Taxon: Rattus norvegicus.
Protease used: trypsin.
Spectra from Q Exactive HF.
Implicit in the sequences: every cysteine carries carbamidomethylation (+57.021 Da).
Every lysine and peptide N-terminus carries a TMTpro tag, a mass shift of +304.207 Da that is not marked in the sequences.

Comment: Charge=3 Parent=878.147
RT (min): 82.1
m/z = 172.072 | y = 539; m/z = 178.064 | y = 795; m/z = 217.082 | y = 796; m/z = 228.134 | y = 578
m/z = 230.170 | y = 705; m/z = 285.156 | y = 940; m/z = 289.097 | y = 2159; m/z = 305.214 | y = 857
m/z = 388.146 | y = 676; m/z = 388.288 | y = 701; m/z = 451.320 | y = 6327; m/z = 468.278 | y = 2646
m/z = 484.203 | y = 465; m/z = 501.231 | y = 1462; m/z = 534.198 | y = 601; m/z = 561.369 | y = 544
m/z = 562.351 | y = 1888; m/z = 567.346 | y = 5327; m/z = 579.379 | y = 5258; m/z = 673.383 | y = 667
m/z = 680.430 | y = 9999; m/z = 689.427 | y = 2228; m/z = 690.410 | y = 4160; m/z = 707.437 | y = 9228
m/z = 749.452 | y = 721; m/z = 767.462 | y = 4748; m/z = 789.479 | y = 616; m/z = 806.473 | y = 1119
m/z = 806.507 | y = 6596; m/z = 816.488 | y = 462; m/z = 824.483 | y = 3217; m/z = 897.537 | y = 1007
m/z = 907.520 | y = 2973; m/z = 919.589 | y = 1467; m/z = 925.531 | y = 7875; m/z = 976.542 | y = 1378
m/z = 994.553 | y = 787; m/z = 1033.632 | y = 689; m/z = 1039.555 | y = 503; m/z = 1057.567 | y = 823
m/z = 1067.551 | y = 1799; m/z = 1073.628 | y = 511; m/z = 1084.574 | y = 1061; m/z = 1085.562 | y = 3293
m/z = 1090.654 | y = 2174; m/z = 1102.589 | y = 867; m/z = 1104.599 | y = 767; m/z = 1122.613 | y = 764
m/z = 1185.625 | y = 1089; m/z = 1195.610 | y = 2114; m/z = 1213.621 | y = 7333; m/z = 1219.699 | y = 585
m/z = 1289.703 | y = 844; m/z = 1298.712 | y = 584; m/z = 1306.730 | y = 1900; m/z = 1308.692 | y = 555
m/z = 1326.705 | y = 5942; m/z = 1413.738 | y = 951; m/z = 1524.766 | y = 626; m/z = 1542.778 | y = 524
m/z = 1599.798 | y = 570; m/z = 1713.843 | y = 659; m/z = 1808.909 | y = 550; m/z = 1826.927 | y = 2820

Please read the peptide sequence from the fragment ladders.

The 3+ precursor ion, m/z 878.147, has neutral mass 2631.419 Da.

The y ions, taken from the C-terminus, build up from water plus a proton (19.018):
y1 451.320: +432.302 = K(+304.21)
y2 579.379: +128.059 = Q
y3 707.437: +128.058 = Q
y4 806.507: +99.070 = V
y5 919.589: +113.082 = L/I
y6 1033.632: +114.043 = N
y7 1090.654: +57.022 = G
y8 1219.699: +129.045 = E
y9 1306.730: +87.031 = S
From the final y ion to the full peptide (MH+): 1325.70 = a gap, not read here

b series, N-terminal residue first, counted from a proton (1.007):
b1 468.278: +467.271 = Y with the terminal +304.21
b2 567.346: +99.068 = V
b3 680.430: +113.084 = L/I
b4 767.462: +87.032 = S
b5 824.483: +57.021 = G
b6 925.531: +101.048 = T
b7 1085.562: +160.031 = C(+57.02)
b8 1213.621: +128.059 = Q
b9 1326.705: +113.084 = L/I
b10 1413.738: +87.033 = S
b11 1542.778: +129.040 = E
b12 1599.798: +57.020 = G
b13 1713.843: +114.045 = N
b14 1826.927: +113.084 = L/I

The matched peptide is YVISGTCQISEGNLVQQK, calculated mass 2631.419 Da. These steps cannot tell L from I.

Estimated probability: 99%
Identified fragments: 172.072 [int. GN], 217.082 [int. SE], 228.134 [int. NL], 285.156 [int. GNL], 289.097 [int. CQ], 305.214 [tag ion], 388.146 [int. SEGN], 451.320 [y1], 468.278 [b1], 561.369 [y2-H2O], 562.351 [y2-NH3], 567.346 [b2], 579.379 [y2], 680.430 [b3], 689.427 [y3-H2O], 690.410 [y3-NH3], 707.437 [y3], 749.452 [b4-H2O], 767.462 [b4], 789.479 [y4-NH3], 806.473 [b5-H2O], 806.507 [y4], 824.483 [b5], 897.537 [a6], 907.520 [b6-H2O], 919.589 [y5], 925.531 [b6], 1033.632 [y6], 1057.567 [a7], 1067.551 [b7-H2O], 1073.628 [y7-NH3], 1085.562 [b7], 1090.654 [y7], 1185.625 [a8], 1195.610 [b8-H2O], 1213.621 [b8], 1219.699 [y8], 1289.703 [y9-NH3], 1298.712 [a9], 1306.730 [y9], 1308.692 [b9-H2O], 1326.705 [b9], 1413.738 [b10], 1524.766 [b11-H2O], 1542.778 [b11], 1599.798 [b12], 1713.843 [b13], 1808.909 [b14-H2O], 1826.927 [b14]